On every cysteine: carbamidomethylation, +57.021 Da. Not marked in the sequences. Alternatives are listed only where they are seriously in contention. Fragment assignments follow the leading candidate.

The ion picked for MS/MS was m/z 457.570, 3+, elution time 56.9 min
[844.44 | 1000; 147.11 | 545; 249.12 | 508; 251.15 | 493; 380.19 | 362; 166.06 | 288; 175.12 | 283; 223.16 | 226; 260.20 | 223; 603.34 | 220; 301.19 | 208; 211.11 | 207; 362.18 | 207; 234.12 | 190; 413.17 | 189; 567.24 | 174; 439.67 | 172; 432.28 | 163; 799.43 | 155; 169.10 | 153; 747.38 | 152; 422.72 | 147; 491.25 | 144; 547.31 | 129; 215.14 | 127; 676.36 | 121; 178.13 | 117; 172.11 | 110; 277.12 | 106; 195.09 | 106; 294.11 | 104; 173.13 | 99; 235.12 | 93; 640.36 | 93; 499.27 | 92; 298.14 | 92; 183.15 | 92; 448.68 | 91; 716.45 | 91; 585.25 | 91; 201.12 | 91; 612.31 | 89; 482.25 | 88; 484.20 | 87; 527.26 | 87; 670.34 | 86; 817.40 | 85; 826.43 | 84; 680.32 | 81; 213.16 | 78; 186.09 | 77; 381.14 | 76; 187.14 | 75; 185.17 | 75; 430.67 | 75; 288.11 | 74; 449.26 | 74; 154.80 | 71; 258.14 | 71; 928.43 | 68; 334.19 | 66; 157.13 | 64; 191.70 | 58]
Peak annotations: y1 +K = 147.11, y2 +L = 260.20, y4 +AT = 432.28, y5 +D = 547.31, y6 +E = 676.36, y7 +A = 747.38, y8 +P = 844.44, y8(2+) = 422.72, y9(2+) +H = 491.25, y11(2+) +EL = 612.31, b2 +FE = 277.12, b4 +LH = 527.26, y8-H2O = 826.43, y9-H2O(2+) = 482.25, a2 = 249.12, a4 = 499.27, int(PAE) = 298.14, int(ELH-H2O) = 362.18, int(ELH) = 380.19, int(PAED) = 413.17, int(PAEDA) = 484.20, int(PAEDAT) = 585.25
Possible peptides: {"FELHPAEDATLK": "99%"}
Mods: none
Elemental formula: C62H95N15O20
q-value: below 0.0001
Protein: Glucans biosynthesis protein G (mdoG, Q1LG62)
Location: 234-245
Taxon: Cupriavidus metallidurans
Precursor neutral mass: 1369.688 Da

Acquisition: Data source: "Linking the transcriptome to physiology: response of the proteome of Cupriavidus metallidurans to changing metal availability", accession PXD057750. Taxon: Cupriavidus metallidurans CH34. Experimental condition: medium: Tris-buffered mineral salt medium with sodium gluconate. Digest: trypsin. The mass spectrometer used was Orbitrap Exploris 480, with HCD as the fragmentation method.